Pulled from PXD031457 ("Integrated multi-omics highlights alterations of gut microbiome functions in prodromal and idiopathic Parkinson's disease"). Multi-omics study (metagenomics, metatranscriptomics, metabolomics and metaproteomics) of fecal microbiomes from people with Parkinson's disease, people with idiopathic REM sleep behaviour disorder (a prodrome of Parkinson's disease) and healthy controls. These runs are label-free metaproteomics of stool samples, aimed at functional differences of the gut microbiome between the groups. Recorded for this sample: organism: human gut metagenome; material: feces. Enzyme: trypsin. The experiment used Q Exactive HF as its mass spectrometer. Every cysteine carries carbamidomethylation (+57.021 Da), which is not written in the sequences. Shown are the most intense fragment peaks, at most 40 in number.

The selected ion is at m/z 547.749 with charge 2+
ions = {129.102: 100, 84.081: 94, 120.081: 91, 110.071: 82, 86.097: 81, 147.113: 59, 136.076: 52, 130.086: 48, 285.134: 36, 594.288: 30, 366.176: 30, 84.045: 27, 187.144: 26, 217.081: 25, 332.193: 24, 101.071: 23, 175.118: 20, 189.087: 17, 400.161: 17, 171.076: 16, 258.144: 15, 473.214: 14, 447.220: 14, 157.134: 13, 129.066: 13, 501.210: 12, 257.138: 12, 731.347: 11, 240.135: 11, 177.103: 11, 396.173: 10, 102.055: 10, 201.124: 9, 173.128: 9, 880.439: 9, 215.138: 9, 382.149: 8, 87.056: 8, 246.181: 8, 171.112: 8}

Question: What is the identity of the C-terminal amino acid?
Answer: That is lysine (K).

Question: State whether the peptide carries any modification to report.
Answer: No, none.

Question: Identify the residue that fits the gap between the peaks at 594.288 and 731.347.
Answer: Subtraction gives 137.059, which matches the residue mass of histidine (H) (137.059).

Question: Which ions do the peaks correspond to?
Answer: [(147.113, "y1 +K"), (332.193, "y3 +GQ"), (447.220, "y4 +D"), (594.288, "y5 +F"), (731.347, "y6 +H"), (366.176, "y6++"), (217.081, "b2 +TD"), (501.210, "b4 +FH"), (129.102, "y1-H2O"), (130.086, "y1-NH3"), (258.144, "y2-NH3"), (189.087, "a2"), (473.214, "a4"), (257.138, "internal FH-CO"), (285.134, "internal FH"), (400.161, "internal DFH"), (84.045, "imm. Q-NH3"), (84.081, "imm. K-NH3"), (101.071, "imm. Q"), (110.071, "imm. H"), (120.081, "imm. F")]

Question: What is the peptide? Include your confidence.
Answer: TDFHFDGQK (confidence 0.99)